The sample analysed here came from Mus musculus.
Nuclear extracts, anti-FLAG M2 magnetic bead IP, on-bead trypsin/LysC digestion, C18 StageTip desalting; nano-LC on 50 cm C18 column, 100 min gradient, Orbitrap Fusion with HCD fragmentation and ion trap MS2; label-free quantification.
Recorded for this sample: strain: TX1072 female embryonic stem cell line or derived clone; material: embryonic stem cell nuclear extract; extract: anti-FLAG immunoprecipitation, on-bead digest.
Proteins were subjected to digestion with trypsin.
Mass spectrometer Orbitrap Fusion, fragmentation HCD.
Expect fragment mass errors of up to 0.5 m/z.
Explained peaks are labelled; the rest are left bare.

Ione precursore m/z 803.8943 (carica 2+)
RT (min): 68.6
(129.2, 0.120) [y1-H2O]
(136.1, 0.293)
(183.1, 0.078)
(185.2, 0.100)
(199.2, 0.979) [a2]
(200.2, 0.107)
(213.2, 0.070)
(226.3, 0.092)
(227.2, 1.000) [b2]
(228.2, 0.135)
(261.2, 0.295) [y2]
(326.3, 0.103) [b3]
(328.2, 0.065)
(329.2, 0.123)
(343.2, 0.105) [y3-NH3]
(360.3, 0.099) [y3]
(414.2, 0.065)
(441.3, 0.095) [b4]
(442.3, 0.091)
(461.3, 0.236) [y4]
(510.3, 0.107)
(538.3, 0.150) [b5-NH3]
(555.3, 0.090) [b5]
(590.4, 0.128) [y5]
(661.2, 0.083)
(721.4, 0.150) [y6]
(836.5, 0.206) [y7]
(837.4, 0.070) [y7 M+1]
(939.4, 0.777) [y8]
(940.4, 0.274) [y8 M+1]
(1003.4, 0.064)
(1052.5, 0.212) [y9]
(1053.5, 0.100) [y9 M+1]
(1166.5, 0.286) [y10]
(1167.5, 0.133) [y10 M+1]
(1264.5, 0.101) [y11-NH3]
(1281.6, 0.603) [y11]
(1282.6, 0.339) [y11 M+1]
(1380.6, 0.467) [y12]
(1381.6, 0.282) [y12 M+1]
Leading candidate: ILVDNLCDMETVNK
Assignment confidence: very strong
Alternative assignments: n/a
Molecular formula: C67H115N17O24S2 | Theoretical neutral mass: 1605.7742 Da | Share of listed intensity explained: 83% | Species: Mus musculus | Order not shown by the fragments: N13-K14